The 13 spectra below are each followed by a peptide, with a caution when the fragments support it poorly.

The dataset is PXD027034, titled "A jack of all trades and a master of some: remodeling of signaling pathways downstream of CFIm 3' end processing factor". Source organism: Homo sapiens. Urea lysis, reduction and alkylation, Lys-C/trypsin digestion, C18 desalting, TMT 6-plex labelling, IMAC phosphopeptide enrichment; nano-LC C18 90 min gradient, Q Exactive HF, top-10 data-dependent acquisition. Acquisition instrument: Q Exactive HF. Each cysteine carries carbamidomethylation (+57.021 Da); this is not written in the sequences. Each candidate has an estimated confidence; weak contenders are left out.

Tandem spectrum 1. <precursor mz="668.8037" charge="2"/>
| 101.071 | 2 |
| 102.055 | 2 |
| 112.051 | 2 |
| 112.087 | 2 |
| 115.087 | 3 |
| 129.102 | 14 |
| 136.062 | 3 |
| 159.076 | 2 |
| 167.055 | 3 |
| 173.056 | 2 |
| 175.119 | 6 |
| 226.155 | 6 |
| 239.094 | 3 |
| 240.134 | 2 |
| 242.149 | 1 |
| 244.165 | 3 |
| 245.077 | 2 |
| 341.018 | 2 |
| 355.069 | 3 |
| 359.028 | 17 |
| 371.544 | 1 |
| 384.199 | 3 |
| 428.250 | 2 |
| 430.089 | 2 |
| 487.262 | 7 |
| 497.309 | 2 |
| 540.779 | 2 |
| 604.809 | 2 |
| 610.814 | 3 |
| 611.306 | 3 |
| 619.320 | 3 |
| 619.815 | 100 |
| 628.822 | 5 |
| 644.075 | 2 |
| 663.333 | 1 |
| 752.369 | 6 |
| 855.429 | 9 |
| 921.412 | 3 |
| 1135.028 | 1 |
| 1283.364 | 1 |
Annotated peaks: nothing assigned
Candidate: no reliable match

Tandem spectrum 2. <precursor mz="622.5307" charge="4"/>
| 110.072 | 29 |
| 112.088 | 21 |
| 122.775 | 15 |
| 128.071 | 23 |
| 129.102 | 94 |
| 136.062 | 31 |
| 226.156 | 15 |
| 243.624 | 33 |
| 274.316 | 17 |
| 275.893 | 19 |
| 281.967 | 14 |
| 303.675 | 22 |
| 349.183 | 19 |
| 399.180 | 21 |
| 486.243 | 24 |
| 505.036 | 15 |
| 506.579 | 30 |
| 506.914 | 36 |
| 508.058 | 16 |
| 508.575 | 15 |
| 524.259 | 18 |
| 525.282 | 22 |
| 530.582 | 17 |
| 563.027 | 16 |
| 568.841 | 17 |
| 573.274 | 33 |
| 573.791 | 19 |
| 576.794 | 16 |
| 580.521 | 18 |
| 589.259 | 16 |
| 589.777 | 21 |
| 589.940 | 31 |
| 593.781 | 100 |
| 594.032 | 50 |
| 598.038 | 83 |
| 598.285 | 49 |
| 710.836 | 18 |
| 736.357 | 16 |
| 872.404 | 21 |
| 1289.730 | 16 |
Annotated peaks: nothing assigned
Candidate: none found

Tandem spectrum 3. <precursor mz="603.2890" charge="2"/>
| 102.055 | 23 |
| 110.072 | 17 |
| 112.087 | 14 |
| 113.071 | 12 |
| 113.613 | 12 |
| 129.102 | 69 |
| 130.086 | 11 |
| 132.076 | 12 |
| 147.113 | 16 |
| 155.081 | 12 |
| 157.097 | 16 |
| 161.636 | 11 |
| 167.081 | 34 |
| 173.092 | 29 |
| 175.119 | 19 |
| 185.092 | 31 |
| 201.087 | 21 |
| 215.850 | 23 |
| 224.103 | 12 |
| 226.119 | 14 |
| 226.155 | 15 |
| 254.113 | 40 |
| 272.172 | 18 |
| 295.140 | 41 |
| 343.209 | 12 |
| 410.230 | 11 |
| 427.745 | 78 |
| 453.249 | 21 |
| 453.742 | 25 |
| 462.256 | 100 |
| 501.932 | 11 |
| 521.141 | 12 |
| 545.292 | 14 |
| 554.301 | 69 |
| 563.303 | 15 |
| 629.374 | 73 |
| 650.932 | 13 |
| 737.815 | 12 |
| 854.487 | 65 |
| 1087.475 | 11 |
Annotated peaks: 175.119: y1 +R | 272.172: y2 +P | 343.209: y3 +A | 629.374: y6 +GTK | 854.487: y8 +PQ | 427.745: y8++ | 185.092: b2 +SP | 462.256: y9-H3PO4++ | 167.081: b2-H2O | 254.113: b3-H3PO4 | 157.097: a2 | 554.301: precursor-H3PO4++ | 226.119: PQ internal | 112.087: imm. R-NH3
Candidate: SPS[+79.9663]PQGTKAPR, firm, 98%

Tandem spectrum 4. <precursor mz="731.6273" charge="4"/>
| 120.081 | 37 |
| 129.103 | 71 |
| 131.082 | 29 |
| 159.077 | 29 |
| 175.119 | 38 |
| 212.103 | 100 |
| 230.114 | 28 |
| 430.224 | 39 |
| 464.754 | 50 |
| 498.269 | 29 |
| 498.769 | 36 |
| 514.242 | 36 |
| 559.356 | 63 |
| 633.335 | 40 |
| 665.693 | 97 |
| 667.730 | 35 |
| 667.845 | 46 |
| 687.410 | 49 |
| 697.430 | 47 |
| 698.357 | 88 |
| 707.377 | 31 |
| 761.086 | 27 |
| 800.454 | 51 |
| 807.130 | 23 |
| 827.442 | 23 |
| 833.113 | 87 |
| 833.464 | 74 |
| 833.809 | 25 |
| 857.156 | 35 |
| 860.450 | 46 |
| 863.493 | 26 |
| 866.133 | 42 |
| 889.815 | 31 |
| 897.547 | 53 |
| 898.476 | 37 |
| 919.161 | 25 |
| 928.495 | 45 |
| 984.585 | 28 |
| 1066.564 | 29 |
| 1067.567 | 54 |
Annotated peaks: nothing assigned
Candidate: no reliable match

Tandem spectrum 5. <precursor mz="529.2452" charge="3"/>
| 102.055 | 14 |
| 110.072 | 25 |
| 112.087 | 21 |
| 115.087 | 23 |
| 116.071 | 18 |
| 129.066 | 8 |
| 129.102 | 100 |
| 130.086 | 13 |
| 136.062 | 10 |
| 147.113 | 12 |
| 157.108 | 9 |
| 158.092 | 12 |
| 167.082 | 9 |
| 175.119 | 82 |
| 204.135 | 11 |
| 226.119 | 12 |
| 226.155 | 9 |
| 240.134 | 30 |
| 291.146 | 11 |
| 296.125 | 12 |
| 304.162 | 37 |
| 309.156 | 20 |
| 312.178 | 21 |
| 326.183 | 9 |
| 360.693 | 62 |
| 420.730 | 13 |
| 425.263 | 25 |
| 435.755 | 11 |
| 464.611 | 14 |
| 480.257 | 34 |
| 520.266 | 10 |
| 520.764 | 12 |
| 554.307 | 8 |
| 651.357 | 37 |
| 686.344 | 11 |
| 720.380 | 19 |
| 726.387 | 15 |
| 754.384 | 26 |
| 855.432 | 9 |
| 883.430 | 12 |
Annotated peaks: nothing assigned
Candidate: not identified

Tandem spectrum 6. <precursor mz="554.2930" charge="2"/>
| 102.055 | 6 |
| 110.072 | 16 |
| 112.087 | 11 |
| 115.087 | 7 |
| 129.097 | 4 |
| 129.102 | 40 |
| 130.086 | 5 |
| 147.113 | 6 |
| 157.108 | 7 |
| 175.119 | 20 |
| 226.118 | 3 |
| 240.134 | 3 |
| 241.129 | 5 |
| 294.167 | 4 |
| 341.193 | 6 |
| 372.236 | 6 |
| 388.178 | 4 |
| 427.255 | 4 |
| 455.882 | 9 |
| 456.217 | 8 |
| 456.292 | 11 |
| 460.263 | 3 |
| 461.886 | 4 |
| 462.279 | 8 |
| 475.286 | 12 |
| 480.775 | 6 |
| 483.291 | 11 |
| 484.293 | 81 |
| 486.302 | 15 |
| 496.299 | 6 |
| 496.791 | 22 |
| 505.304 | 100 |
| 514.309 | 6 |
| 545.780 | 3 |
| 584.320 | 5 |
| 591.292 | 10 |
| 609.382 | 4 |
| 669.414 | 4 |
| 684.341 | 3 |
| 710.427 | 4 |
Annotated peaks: nothing assigned
Candidate: no confident match

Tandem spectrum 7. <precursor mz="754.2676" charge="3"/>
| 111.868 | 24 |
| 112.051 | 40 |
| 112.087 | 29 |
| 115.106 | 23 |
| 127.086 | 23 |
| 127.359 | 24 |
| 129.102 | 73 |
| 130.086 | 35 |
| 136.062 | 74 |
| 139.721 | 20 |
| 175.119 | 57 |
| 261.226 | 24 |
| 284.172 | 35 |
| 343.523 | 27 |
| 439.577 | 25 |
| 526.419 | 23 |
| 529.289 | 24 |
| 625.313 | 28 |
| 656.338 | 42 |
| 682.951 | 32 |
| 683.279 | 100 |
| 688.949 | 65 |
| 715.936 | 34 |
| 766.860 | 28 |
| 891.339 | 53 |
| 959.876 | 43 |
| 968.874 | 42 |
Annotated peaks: nothing assigned
Candidate: no confident match

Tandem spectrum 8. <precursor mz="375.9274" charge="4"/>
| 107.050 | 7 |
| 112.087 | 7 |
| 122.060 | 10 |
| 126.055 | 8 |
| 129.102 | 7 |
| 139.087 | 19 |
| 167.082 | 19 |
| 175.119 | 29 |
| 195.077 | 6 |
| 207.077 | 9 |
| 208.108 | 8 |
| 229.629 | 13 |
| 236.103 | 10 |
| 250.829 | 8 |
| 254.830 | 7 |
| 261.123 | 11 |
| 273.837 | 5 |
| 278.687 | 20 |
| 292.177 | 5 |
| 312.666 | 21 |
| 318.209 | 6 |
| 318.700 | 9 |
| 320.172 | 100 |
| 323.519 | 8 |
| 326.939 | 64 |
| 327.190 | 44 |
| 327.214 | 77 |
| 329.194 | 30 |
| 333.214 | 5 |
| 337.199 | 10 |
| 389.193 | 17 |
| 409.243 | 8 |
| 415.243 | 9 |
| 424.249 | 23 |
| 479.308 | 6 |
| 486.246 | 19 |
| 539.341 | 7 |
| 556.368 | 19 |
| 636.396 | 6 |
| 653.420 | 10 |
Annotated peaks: 175.119: y1 +R | 556.368: y4 +PKR | 278.687: y4++ | 653.420: y5 +P | 327.214: y5++ | 250.829: y6+++ +P | 320.172: b2 +RY | 539.341: y4-NH3 | 636.396: y5-NH3 | 318.700: y5-NH3++ | 389.193: b3-H3PO4 | 486.246: b4-H3PO4 | 292.177: a2 | 479.308: PPKR internal | 112.087: imm. R-NH3
Candidate: RYS[+79.9663]PS[+79.9663]PPPKRR, firm, 99%

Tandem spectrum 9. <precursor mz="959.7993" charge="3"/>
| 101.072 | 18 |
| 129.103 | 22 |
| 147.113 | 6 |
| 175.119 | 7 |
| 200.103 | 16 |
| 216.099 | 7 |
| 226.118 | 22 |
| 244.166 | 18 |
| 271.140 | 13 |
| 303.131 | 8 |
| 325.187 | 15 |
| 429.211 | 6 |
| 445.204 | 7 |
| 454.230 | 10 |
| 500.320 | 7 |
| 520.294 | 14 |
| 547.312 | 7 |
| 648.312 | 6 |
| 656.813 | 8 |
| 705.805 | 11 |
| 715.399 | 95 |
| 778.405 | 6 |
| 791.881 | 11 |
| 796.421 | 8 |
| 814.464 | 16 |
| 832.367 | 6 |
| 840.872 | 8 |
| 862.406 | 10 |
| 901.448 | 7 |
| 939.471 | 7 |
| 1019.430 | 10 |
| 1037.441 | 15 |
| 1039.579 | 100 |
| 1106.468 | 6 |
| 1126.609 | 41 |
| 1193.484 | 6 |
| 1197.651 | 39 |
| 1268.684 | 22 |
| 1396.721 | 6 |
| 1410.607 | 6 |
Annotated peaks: nothing assigned
Candidate: none found

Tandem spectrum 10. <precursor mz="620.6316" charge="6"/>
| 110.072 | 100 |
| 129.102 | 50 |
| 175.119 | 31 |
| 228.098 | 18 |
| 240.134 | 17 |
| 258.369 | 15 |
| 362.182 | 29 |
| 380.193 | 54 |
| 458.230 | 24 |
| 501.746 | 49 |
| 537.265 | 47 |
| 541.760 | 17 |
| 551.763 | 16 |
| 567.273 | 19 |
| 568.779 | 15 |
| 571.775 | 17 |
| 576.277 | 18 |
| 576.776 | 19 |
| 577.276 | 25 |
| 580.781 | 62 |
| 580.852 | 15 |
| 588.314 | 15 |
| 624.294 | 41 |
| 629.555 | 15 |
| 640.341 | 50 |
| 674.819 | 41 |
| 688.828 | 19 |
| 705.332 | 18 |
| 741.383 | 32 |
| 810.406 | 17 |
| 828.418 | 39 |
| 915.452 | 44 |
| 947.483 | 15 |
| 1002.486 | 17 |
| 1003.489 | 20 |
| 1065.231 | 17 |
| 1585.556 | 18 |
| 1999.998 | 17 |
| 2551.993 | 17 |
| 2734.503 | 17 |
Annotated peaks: nothing assigned
Candidate: no reliable match

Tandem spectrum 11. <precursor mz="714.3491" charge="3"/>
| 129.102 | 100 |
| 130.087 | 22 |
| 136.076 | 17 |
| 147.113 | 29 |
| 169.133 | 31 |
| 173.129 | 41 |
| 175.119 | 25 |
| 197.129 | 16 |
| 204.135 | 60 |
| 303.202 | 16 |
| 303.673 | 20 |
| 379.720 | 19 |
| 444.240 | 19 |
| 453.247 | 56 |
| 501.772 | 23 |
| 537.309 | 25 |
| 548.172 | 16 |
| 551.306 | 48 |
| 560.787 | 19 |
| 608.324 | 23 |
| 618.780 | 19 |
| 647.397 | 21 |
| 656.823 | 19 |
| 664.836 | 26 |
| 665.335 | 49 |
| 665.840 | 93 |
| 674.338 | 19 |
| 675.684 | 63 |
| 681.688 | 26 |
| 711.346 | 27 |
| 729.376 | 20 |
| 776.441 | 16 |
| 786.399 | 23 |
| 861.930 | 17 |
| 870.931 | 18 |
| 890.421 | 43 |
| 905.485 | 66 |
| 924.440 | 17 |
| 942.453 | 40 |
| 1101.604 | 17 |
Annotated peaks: 147.113: y1 +K | 204.135: y2 +G | 303.202: y3 +V | 729.376: y7 | 786.399: y8 +G | 618.780: y12++ | 647.397: b5 | 776.441: b6 +E | 905.485: b7 +E | 453.247: b7++ | 501.772: b8++ +P | 1101.604: b9 +V | 551.306: b9++ | 129.102: y1-H2O | 130.087: y1-NH3 | 942.453: y10-H3PO4 | 379.720: b6-H2O++ | 444.240: b7-H2O++ | 870.931: b16-H3PO4++ | 681.688: precursor-H3PO4+++ | 169.133: PV-CO internal | 197.129: PV internal
Candidate: RKFSKEEPVSS[+79.9663]GPEEAVGK, fair, 75% / RKFSKEEPVS[+79.9663]SGPEEAVGK, speculative, 25%
The fragments leave the site open.

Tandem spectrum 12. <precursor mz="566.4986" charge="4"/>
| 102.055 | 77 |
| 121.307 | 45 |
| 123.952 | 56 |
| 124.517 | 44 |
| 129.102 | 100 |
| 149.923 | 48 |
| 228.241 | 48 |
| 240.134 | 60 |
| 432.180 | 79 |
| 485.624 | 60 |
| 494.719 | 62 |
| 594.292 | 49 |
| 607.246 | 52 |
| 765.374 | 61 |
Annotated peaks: nothing assigned
Candidate: no peptide assigned

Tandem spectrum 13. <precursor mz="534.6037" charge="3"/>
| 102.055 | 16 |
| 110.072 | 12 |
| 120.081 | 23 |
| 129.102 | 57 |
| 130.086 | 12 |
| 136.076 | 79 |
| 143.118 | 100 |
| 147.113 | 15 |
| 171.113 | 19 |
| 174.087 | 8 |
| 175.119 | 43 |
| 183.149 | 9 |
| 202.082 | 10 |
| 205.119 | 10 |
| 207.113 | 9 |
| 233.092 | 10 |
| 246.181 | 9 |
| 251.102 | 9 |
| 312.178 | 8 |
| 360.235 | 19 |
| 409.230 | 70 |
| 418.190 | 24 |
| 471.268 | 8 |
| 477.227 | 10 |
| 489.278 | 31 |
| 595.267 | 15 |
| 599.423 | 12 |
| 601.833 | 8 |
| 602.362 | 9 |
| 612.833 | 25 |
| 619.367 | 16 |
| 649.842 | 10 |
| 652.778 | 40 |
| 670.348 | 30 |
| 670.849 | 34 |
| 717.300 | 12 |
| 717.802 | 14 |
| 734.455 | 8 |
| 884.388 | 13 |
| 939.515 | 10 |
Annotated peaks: nothing assigned
Candidate: none found